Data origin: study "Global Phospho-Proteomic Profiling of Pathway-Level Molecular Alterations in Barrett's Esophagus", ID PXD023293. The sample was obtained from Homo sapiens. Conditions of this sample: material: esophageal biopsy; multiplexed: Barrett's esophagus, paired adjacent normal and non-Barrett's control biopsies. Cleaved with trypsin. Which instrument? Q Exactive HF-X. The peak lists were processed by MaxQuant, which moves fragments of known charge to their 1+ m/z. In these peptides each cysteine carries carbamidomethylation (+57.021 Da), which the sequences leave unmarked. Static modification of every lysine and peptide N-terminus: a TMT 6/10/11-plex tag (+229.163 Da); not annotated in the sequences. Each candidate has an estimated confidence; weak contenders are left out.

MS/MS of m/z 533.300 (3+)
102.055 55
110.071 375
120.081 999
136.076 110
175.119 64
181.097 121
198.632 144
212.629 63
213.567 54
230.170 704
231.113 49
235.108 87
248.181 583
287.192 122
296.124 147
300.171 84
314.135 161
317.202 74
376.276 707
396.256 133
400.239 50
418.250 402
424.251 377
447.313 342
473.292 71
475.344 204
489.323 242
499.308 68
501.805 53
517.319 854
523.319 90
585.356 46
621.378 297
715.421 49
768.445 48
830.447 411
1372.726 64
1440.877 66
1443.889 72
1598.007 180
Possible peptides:
* STVPTDFSSAK (confidence 99%)
PTMs: only the fixed ones; Molecular formula: C65[13C]8H118N14[15N]2O23; Calculated monoisotopic mass: 1596.8765 Da; Matched intensity: 64%; Bonds covered: 8 of 10
Explained peaks: 120.081 = imm F, 230.170 = whole tag, 235.108 = internal FS, 296.124 = internal PTD-H2O, 314.135 = internal PTD, 317.202 = b1, 376.276 = y1, 400.239 = b2-H2O, 418.250 = b2, 447.313 = y2, 489.323 = a3, 499.308 = b3-H2O, 517.319 = b3, 621.378 = y4, 715.421 = b5, 768.445 = y5, 830.447 = b6